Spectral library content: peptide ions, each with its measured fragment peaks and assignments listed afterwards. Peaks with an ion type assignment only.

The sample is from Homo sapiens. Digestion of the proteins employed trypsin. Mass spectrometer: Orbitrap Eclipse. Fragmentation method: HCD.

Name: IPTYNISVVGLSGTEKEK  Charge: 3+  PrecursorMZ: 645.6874
{129.102, 28.1%} <y1-H2O>
{147.113, 16.8%} <y1>
{389.700, 24.1%} <y7++>
{474.753, 16.8%} <y9++>
{589.303, 43.4%} <b5>
{607.987, 26.2%} <y17+++>
{673.361, 14.2%} <y6-H2O>
{691.363, 50.0%} <y6>
{771.408, 25.3%} <b7-H2O>
{778.396, 100.0%} <y7>
{789.415, 38.5%} <b7>
{891.474, 28.4%} <y8>
{931.490, 14.9%} <y9-NH3>
{948.496, 97.0%} <y9>
{1047.576, 40.0%} <y10>
{1233.661, 20.0%} <y12>
Probability: 99%

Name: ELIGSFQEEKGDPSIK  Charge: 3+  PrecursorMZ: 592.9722
{120.081, 34.0%} <immonium F>
{129.102, 30.2%} <y1-H2O>
{130.086, 22.4%} <y1-NH3>
{147.113, 34.7%} <y1>
{215.139, 63.4%} <a2>
{235.109, 17.5%} <internal-SF>
{243.134, 26.5%} <b2>
{260.198, 21.6%} <y2>
{444.281, 100.0%} <y4>
{639.322, 27.2%} <y11++>
{711.350, 57.5%} <y13++>
{1002.508, 21.8%} <y9>
Probability: 99%

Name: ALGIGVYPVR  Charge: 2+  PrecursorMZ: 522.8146
{136.076, 6.8%} <immonium Y>
{157.133, 43.3%} <a2>
{175.119, 17.2%} <y1>
{185.128, 25.4%} <b2>
{242.149, 24.6%} <b3>
{354.214, 11.9%} <y3-NH3>
{371.238, 9.9%} <y3>
{534.299, 21.8%} <y4>
{633.375, 6.2%} <y5>
{690.395, 100.0%} <y6>
{803.474, 7.6%} <y7>
{860.499, 69.4%} <y8>
Probability: 99%